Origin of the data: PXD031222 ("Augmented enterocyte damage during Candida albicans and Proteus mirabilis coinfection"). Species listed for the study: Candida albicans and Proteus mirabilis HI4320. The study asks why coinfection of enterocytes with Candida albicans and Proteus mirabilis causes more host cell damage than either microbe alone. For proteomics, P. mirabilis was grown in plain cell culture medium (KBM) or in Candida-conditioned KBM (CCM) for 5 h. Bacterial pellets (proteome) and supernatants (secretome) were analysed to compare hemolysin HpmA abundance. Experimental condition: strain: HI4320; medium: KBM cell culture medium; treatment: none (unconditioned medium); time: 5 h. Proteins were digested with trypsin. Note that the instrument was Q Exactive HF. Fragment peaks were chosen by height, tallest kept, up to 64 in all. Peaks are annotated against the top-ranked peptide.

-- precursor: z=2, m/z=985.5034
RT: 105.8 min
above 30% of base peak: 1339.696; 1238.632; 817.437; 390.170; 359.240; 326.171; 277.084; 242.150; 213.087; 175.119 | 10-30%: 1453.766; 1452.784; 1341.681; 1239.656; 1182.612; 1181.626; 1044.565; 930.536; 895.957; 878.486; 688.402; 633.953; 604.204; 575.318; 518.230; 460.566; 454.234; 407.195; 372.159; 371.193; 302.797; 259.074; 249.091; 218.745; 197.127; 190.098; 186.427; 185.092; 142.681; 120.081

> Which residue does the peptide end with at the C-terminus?
Arginine [R].

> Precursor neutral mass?
The neutral mass is 1968.992 Da, from (m/z − 1.00728) × 2.

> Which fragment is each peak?
359.24 y3, 390.17 b3, 277.08 b2, 1339.70 y12, 175.12 y1, 242.15 internal LQ, 1238.63 y11, 213.09 b2-CH4SO, 326.17 b3-CH4SO, 817.44 y7, 1181.63 y10, 518.23 b4, 930.54 y8, 1452.78 y13, 1044.57 y9, 249.09 a2, 688.40 y6, 575.32 y5, 259.07 b2-H2O, 371.19 internal ELQ, 372.16 b3-H2O

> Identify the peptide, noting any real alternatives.
M[Oxidation]ELQITGHNIELTDALR
Confidence: 99%